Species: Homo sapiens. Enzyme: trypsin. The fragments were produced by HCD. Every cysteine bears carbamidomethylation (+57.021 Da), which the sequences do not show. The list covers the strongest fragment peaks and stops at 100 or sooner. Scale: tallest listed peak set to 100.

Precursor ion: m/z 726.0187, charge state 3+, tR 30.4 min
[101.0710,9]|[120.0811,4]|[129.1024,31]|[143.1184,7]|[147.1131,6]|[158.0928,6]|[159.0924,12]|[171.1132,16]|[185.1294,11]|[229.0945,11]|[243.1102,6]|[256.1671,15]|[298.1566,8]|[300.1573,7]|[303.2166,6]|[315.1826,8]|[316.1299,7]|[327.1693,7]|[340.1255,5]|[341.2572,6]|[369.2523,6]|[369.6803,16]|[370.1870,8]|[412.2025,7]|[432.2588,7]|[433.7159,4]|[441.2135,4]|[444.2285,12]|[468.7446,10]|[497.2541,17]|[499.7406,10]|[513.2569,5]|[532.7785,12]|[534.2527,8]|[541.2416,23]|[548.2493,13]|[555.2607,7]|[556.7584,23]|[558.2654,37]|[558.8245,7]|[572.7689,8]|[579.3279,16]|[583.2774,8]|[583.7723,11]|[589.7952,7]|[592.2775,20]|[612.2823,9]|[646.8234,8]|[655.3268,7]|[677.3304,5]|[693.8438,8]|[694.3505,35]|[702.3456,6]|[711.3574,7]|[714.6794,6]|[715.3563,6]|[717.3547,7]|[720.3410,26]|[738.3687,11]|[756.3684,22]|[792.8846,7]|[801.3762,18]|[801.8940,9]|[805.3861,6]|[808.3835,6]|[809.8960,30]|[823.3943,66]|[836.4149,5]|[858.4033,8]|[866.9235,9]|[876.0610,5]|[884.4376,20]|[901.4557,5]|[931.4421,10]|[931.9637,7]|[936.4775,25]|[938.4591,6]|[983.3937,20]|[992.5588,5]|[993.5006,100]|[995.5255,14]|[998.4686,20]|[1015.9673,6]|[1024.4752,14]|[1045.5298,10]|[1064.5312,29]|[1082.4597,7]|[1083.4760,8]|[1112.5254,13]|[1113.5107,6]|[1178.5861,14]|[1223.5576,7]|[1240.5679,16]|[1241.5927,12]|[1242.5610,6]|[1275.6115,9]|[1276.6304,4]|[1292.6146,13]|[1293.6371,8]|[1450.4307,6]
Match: KWENPTQNNAGLEDFERK
Assignment confidence: high
Runners-up: nothing close
PTMs: none
Explained intensity: 77%
Backbone bonds with an ion: 17 of 17
Measured neutral mass: 2175.034 Da
Order not fixed by the main ion series: none
Peaks accounted for: 101.0710 = Imm-Q; 120.0811 = Imm-F; 129.1024 = y(1)-H2O; 143.1184 = internal-GL-CO; 147.1131 = y(1); 158.0928 = b(2)^2+; 159.0924 = Imm-W; 171.1132 = internal-GL; 229.0945 = internal-NN; 243.1102 = internal-QN; 298.1566 = b(2)-NH3; 300.1573 = internal-GLE; 303.2166 = y(2); 315.1826 = b(2); 316.1299 = internal-WE; 327.1693 = internal-PTQ; 369.6803 = b(6)-H2O^2+; 412.2025 = y(6)^2+; 432.2588 = y(3); 433.7159 = b(7)-H2O^2+; 441.2135 = internal-NPTQ; 444.2285 = b(3); 468.7446 = y(7)^2+; 497.2541 = y(8)^2+; 499.7406 = b(8)^2+; 532.7785 = y(9)^2+; 541.2416 = b(4)-NH3; 548.2493 = b(9)-NH3^2+; 556.7584 = b(9)^2+; 558.2654 = b(4); 579.3279 = y(4); 583.2774 = b(10)-H2O^2+; 583.7723 = b(10)-NH3^2+; 589.7952 = y(10)^2+; 592.2775 = b(10)^2+; 612.2823 = b(11)-NH3^2+; 646.8234 = y(11)^2+; 655.3268 = b(5); 677.3304 = b(12)^2+; 694.3505 = y(5); 720.3410 = parent-NH3^3+; 738.3687 = b(6)-H2O; 756.3684 = b(6); 801.3762 = y(14)-NH3^2+; 805.3861 = y(6)-H2O; 809.8960 = y(14)^2+; 823.3943 = y(6); 858.4033 = y(15)-NH3^2+; 866.9235 = y(15)^2+; 884.4376 = b(7); 931.4421 = y(16)^2+; 936.4775 = y(7); 993.5006 = y(8); 998.4686 = b(8); 1015.9673 = y(17)-NH3^2+; 1024.4752 = y(17)^2+; 1064.5312 = y(9); 1112.5254 = b(9); 1178.5861 = y(10); 1223.5576 = b(11)-NH3; 1240.5679 = b(11); 1275.6115 = y(11)-NH3; 1292.6146 = y(11)